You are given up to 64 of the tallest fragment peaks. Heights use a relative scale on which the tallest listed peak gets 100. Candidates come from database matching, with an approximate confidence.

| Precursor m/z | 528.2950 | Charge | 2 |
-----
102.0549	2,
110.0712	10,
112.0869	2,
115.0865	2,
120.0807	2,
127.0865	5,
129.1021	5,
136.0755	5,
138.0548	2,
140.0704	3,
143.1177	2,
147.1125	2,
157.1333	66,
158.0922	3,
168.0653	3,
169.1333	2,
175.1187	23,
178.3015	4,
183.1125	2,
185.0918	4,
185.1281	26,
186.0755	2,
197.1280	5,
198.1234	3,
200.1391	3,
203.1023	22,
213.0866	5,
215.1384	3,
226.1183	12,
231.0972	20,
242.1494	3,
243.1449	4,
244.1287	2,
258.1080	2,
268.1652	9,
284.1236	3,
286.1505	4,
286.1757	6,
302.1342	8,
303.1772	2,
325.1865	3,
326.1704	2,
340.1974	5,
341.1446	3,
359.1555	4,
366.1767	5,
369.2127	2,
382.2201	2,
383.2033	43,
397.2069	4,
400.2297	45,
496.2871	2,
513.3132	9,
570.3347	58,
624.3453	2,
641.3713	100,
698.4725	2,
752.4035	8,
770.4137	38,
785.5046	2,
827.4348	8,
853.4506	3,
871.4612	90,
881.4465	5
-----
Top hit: AITEAGLPQR
Reliability: near certain
Modifications: none; Theoretical neutral mass: 1054.5771 Da; Mass error: -1.6 ppm; Explained intensity: 86%; Bonds covered: 8 of 9; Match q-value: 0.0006; Protein: Sulfatase N-terminal domain-containing protein (O3P69_014542, A0AAW0TBV3); Residues: 419-428; Species: Scylla paramamosain; Stretches of unproven order: A1-I2
Ion assignments: 641.3713 is y6 | 871.4612 is y8 | 157.1333 is a2 | 570.3347 is y5 | 400.2297 is y3 | 383.2033 is y3-NH3 | 770.4137 is y7 | 185.1281 is b2 | 175.1187 is y1 | 203.1023 is internal-TE-CO | 231.0972 is internal-TE | 226.1183 is internal-PQ | 268.1652 is b3-H2O | 513.3132 is y4 | 752.4035 is y7-H2O | 302.1342 is internal-TEA | 286.1757 is b3 | 213.0866 is internal-TE-H2O | 197.1280 is internal-IT-H2O | 359.1555 is internal-TEAG | 397.2069 is b4-H2O | 286.1505 is y2-NH3 | 198.1234 is internal-PQ-CO | 853.4506 is y8-H2O | 215.1384 is internal-IT | 284.1236 is internal-TEA-H2O | 242.1494 is internal-AGL | 158.0922 is y1-NH3 | 496.2871 is y4-NH3 | 102.0549 is E immonium | 382.2201 is y3-H2O | 303.1772 is y2 | 112.0869 is R-NH3 immonium | 258.1080 is internal-EAG | 624.3453 is y6-NH3

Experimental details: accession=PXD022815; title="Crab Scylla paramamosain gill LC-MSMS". The sample analysed here came from Scylla paramamosain. Proteins were subjected to digestion with trypsin. The instrument was Orbitrap Fusion Lumos, and the fragmentation method was HCD.